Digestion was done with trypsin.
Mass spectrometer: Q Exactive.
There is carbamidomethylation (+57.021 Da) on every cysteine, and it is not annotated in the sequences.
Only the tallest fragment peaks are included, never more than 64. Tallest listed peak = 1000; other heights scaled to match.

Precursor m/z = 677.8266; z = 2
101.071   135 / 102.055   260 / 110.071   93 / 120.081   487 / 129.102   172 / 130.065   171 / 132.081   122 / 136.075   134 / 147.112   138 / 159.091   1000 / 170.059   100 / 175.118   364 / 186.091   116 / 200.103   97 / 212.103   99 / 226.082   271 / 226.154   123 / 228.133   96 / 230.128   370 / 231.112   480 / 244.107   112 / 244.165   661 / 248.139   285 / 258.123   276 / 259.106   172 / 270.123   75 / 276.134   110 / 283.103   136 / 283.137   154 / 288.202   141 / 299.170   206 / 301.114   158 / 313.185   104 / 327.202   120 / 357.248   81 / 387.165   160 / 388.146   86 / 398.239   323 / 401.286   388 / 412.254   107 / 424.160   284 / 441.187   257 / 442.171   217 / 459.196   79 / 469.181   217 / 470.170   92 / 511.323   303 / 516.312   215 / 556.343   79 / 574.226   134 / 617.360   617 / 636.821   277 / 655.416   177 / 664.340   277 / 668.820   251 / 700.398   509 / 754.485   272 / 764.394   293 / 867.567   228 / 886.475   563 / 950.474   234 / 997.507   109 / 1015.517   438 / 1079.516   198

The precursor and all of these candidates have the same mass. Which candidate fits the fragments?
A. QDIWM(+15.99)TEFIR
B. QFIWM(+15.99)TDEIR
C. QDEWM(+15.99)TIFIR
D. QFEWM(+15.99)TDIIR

Choice D (QFEWM(+15.99)TDIIR).

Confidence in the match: 99%
Peak assignments: {"y1": 175.12, "y2": 288.20, "y3": 401.29, "y4": 516.31, "y5": 617.36, "y6": 764.39, "y7": 950.47, "y8": 1079.52, "b2": 276.13, "y6-CH4SO": 700.40, "y7-CH4SO": 886.48, "y8-CH4SO": 1015.52, "b2-H2O": 258.12, "b2-NH3": 259.11, "b3-H2O": 387.17, "b3-NH3": 388.15, "b4-NH3": 574.23, "a1": 101.07, "a2": 248.14, "prec-H2O++": 668.82, "imm E": 102.06, "imm F": 120.08, "imm W": 159.09}